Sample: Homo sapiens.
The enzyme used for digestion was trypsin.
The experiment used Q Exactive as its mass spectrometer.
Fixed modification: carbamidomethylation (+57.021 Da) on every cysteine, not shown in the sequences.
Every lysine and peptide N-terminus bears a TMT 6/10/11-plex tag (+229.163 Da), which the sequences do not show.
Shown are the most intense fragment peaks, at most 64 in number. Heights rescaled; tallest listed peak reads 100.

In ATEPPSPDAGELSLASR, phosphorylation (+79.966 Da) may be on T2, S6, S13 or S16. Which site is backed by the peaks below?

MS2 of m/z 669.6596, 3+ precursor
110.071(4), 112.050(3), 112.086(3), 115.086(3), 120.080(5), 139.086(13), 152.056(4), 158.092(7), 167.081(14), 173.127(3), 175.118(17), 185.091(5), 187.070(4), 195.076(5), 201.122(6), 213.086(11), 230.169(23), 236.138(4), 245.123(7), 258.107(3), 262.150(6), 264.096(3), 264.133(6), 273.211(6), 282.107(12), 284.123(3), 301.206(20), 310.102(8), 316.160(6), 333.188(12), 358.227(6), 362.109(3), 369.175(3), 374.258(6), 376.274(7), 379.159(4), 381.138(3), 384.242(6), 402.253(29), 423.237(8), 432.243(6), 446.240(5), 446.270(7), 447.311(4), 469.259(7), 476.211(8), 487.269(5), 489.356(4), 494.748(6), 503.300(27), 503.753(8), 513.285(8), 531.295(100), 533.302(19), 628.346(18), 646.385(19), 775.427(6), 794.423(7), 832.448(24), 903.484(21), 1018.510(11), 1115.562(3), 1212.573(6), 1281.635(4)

A fit to b(2) at 402.253, b(3) at 531.295 and b(4) at 628.346 is obtained with S6 and not with T2. Putting the modification on S6 matches y(5) at 533.302, y(8) at 832.448 and y(9) at 903.484; putting it on S13 does not. When tested against y(5) at 533.302, y(8) at 832.448 and y(9) at 903.484, the placement at S6 holds and the placement at S16 does not. Site = S6; peptide = ATEPPS[+79.9663]PDAGELSLASR.

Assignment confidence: 99%
Matched peaks:
imm(R-17) 112.09
y(1)-17 158.09
internal-LS-28 173.13
y(1) 175.12
internal-PD-28 185.09
internal-DA 187.07
internal-LS 201.12
internal-PD 213.09
cleaved tag 230.17
y(2)-17 245.12
internal-AGE 258.11
y(2) 262.15
a(1) 273.21
internal-PDA 284.12
b(1) 301.21
y(3)-17 316.16
y(3) 333.19
internal-PPS[+79.9663] 362.11
a(2) 374.26
b(2)-18 384.24
b(2) 402.25
y(4) 446.27
a(3) 503.30
b(3)-18 513.29
b(3) 531.30
y(5) 533.30
b(4) 628.35
y(6) 646.39
y(7) 775.43
b(6)-98 794.42
y(8) 832.45
y(9) 903.48
y(10) 1018.51
y(11) 1115.56
y(13)-98 1281.64